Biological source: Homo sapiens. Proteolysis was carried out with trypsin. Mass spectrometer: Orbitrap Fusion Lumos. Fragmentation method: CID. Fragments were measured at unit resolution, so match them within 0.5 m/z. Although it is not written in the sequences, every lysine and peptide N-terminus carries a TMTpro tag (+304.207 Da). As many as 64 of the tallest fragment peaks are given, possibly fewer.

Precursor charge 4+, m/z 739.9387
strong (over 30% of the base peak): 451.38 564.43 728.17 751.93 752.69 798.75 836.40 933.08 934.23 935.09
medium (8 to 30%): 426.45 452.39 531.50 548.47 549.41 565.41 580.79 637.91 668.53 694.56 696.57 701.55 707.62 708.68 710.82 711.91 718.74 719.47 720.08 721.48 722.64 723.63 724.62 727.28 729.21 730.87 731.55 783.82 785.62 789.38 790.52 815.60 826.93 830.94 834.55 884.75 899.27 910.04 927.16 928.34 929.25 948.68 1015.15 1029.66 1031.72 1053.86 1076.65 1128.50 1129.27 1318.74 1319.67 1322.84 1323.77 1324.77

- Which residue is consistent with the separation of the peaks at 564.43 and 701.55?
  The step is 137.12; histidine (H) has residue mass 137.06 and matches it.

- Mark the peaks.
  b2++ (426.45); y1 (451.38); y1 13C (452.39); b4++ (531.50); y2 (564.43); b6++ (637.91); b7++ (694.56); y3 (701.55); y10++ (728.17); b8++ (751.93); y11++ (785.62); b16+++ (798.75); y4 (815.60); b2-NH3 (834.55); b17+++ (836.40); y13++ (899.27); b3 or y14++ (948.68); b13++ (1015.15); y16++ (1053.86); y7 or b15++ (1128.50)

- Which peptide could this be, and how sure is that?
  NKPIVNIDPQTAELNHLK
Confidence: 99%